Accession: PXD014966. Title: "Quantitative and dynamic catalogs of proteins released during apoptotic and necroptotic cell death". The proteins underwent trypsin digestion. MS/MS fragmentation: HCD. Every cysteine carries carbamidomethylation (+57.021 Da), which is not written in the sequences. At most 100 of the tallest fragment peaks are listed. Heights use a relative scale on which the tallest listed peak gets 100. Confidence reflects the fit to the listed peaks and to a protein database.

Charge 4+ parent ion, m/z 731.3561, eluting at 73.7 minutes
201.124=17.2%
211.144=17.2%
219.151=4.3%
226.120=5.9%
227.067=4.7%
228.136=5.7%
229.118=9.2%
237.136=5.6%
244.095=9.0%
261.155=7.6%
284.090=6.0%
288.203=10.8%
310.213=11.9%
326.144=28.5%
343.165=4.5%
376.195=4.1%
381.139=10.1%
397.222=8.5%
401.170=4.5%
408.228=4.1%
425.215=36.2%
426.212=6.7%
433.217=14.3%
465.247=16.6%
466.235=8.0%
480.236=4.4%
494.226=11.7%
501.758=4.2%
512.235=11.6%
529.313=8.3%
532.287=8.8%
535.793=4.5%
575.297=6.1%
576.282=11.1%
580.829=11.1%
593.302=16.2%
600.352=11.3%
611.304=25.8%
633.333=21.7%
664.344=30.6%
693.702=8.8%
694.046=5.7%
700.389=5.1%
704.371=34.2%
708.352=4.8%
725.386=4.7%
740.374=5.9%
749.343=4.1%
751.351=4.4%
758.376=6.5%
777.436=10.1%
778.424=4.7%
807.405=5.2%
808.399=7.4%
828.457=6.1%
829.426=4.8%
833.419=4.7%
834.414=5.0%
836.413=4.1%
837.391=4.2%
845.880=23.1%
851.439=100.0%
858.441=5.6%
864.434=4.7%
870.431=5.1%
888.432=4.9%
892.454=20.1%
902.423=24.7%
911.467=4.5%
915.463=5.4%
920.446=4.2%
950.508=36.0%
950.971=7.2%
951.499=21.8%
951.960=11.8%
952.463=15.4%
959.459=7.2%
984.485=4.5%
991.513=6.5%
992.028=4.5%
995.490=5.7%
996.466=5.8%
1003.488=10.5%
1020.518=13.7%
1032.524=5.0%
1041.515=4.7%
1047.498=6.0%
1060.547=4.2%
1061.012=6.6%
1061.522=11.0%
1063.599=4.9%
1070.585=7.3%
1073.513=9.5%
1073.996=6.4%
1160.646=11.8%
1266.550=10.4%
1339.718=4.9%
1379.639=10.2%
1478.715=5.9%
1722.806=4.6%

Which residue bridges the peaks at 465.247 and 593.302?
The match is glutamine (Q): gap 128.055, residue mass 128.059.

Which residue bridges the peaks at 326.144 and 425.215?
gap=99.071; residue=valine (V); residue mass=99.068

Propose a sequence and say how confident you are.
STHVPVGEDQVQHM(+15.99)ELVQDLAQGFNK
Estimated probability: 99%
Also possible: none in contention

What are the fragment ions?
b4 = 425.22, y6 = 664.34, b3 = 326.14, b16++ = 902.42, b15++ = 845.88, y8 = 892.45, y4 = 465.25, y5 = 593.30, b17++ isotope = 952.46, y9 = 1020.52, b17++ = 951.96, y5-NH3 = 576.28, y9-NH3 = 1003.49, b25-H2O++ = 1379.64, y7 = 777.44, b19++ = 1073.51, a4 = 397.22, y2 = 261.16, b8 = 807.41, y22+++ = 833.42, int. DQV = 343.17, int. VGED = 401.17, y9-H2O++ = 501.76, y3 = 408.23